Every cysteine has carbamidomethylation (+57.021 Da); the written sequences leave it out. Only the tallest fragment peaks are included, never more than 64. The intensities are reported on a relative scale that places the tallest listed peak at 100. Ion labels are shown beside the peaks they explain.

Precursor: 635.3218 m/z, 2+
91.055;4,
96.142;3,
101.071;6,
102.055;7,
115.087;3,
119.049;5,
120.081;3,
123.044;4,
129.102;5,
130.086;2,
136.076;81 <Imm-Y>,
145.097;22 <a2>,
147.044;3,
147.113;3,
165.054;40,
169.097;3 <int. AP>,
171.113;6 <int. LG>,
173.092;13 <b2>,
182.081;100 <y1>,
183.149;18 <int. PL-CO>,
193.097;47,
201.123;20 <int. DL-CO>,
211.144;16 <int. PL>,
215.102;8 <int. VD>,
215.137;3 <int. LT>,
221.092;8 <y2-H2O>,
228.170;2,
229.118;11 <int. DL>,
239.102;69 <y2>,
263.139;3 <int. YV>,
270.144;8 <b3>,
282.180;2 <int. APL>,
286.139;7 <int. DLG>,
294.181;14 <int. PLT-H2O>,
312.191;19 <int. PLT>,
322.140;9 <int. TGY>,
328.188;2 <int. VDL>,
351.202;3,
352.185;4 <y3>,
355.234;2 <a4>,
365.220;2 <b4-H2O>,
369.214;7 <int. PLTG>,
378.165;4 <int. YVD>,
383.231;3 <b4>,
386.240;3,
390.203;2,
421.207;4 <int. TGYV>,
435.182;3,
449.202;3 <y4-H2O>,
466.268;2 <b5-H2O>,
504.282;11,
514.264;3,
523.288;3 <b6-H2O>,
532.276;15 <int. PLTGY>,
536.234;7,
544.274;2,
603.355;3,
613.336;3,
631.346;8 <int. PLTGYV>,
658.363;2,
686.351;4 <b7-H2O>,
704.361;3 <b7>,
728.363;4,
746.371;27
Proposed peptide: TAPLTGYVDLGY
Confidence: 0.99
Modified residues: none; Molecular formula: C59H88N12O19; Calculated monoisotopic mass: 1268.6289 Da; Precursor error: +0.1 ppm; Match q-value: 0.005; Observed mass: 1268.629 Da; Order not shown by the fragments: T1-A2, T5-Y7, V8-D9

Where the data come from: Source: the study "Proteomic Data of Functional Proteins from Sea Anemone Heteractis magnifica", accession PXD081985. Experimental condition: organism: Heteractis magnifica; material: tentacle tissue. Peptides were generated by digestion with trypsin. Instrument: Q Exactive; fragmentation: HCD.